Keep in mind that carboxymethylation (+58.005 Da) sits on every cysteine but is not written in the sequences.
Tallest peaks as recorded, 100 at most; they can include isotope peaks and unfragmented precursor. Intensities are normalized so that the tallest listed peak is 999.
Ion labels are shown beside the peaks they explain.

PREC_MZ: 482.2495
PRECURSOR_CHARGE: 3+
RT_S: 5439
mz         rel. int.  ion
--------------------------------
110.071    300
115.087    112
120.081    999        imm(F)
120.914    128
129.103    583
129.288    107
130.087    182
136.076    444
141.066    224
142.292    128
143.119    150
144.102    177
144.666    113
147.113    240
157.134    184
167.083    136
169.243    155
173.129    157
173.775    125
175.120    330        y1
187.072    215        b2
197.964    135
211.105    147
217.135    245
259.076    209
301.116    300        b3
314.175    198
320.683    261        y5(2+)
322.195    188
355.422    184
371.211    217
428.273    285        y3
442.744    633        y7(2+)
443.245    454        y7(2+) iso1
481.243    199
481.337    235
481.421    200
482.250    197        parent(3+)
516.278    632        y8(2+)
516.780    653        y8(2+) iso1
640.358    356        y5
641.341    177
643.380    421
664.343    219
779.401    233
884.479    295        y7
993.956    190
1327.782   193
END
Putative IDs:
* ADNIFPFPDRPR - almost certain, 99%
PTMs: none
Formula: C66H97N19O18
Share of listed intensity explained: 44%
Bonds covered: 7 of 11
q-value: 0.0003
Protein: Cytoplasmic polyadenylation element-binding protein 4 (CPEB4, Q17RY0)
Species: Homo sapiens
Residues whose order the peaks leave open: A1-D2, P6-F7, P8-D9, R10-P11

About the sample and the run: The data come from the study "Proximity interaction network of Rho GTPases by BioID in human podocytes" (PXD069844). The analysed material came from Homo sapiens. Conditions of this sample: material: immortalized podocytes, streptavidin pulldown; treatment: BioID bait Rac1; genotype: wild type. Proteins were subjected to digestion with trypsin. The instrument was Orbitrap Fusion.